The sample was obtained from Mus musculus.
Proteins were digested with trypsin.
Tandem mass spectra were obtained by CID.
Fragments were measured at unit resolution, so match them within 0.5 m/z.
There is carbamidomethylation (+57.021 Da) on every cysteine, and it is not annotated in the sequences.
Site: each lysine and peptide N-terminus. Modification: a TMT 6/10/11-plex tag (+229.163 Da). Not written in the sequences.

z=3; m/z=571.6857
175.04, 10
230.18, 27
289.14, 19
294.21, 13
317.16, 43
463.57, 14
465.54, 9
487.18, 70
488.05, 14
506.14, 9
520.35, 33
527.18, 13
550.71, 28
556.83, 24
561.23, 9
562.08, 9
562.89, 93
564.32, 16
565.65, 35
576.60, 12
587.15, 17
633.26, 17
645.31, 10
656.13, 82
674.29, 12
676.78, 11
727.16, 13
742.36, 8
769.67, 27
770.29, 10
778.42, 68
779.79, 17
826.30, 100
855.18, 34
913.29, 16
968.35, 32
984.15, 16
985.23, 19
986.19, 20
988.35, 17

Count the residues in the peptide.
It has 11 residues.

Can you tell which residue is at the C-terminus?
It is arginine (R).

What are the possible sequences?
KPQNIILSGER, 0.99

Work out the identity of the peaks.
y1: 175.04
y5: 561.23
y6: 674.29
b1++: 294.21
b5++: 520.35
b7++: 633.26
b8++: 676.78
b10++: 770.29
parent-H2O+++: 565.65